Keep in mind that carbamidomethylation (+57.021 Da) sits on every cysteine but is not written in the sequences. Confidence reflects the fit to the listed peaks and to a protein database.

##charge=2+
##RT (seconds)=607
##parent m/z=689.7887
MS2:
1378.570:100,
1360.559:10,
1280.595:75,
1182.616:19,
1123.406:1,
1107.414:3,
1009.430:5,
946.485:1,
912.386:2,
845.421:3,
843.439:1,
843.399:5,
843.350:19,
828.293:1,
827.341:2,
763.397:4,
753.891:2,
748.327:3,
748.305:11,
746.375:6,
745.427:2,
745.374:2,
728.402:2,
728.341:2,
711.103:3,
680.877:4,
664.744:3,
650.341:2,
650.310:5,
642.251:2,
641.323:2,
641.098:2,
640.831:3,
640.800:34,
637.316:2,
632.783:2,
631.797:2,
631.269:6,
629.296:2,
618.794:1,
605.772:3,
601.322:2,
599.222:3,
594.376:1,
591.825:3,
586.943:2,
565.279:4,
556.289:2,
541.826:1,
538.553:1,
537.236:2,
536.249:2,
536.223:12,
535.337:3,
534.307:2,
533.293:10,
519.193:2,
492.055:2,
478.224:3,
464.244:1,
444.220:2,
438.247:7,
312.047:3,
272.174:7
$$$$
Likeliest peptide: VRHGT(+79.97)PDPS(+79.97)PR
Conf.: 90%
Monoisotopic mass: 1377.5592 Da | Precursor mass error: +2.7 ppm | Backbone bonds with an ion: 4 of 10 | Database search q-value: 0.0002 | Species: Homo sapiens | Measured neutral mass: 1377.563 Da
Peaks accounted for:
- y2 +PR, 272.174
- y4 +PS(+79.97), 536.223
- y6 +PD, 748.305
- y9 +HGT(+79.97), 1123.406
- b5, 631.269
- b7 +PD, 843.350
- b9 +PS(+79.97), 1107.414
- y4-98, 438.247
- y4-17, 519.193
- b5-98, 533.293
- b7-98, 745.374
- b9-98, 1009.430
- p-98(2+), 640.800
- p, 1378.570

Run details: The biological source of the sample is Homo sapiens. The protease here was trypsin.